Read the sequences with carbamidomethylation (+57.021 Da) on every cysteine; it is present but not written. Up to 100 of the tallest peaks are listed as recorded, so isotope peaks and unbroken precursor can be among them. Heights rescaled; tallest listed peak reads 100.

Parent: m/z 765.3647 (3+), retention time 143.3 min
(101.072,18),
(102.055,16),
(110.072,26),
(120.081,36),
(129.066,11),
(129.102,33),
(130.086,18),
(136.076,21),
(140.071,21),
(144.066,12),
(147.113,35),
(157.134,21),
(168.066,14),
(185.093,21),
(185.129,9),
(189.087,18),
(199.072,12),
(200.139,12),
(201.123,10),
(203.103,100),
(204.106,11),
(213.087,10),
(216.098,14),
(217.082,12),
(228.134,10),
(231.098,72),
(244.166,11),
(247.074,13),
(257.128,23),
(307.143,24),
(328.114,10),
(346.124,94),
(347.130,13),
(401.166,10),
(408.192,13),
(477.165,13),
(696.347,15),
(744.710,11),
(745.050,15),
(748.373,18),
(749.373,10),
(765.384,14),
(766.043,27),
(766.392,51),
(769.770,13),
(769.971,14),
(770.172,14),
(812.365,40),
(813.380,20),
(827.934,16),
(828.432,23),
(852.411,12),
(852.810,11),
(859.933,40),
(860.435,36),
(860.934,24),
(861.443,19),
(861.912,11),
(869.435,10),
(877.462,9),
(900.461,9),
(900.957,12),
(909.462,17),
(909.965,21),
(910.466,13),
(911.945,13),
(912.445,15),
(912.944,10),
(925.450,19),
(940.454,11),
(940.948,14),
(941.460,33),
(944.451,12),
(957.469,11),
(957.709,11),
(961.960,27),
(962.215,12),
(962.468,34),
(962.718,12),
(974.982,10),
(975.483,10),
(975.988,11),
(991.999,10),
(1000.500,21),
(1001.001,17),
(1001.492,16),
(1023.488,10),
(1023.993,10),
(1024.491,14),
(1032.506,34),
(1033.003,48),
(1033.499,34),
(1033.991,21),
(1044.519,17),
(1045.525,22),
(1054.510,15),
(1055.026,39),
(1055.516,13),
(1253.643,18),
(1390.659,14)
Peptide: TEDMVSQLHTNLLGSM(ox)LTCK (prob. 99%)
Formula: C94H160N26O34S3
Precursor error: -1.3 ppm
Matched intensity: 52%
Cleavages seen: 9 of 19
Species: Homo sapiens
Precursor neutral mass: 2293.072 Da
Order taken from the database: T1-E2, S6-L12, G14-L17
Assigned peaks: 147.113 y1; 307.143 y2; 408.192 y3; 812.365 y7; 925.450 y8; 859.933 y15^2; 909.462 y16^2; 974.982 y17^2; 1032.506 y18^2; 231.098 b2; 346.124 b3; 477.165 b4; 129.102 y1-H2O; 130.086 y1-NH3; 827.934 y15-CH4SO^2; 877.462 y16-CH4SO^2; 900.461 y16-H2O^2; 900.957 y16-NH3^2; 1000.500 y18-CH4SO^2; 1023.488 y18-H2O^2; 213.087 b2-H2O; 328.114 b3-H2O; 203.103 a2; 101.072 immonium Q; 102.055 immonium E; 110.072 immonium H; 204.106 a2 isotope; 347.130 b3 isotope; 828.432 y15-CH4SO^2 isotope; 860.435 y15^2 isotope; 860.934 y15^2 2nd isotope; 861.443 y15^2 3rd isotope; 909.965 y16^2 isotope; 910.466 y16^2 2nd isotope; 975.483 y17^2 isotope; 975.988 y17^2 2nd isotope; 1001.001 y18-CH4SO^2 isotope; 1023.993 y18-H2O^2 isotope; 1024.491 y18-H2O^2 2nd isotope; 1033.003 y18^2 isotope; 1033.499 y18^2 2nd isotope; 1033.991 y18^2 3rd isotope

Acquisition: Species sampled: Homo sapiens. Sample details: method: Q Exactive, LC-MS/MS. Proteolytic enzyme: trypsin. The spectra were recorded with HCD fragmentation.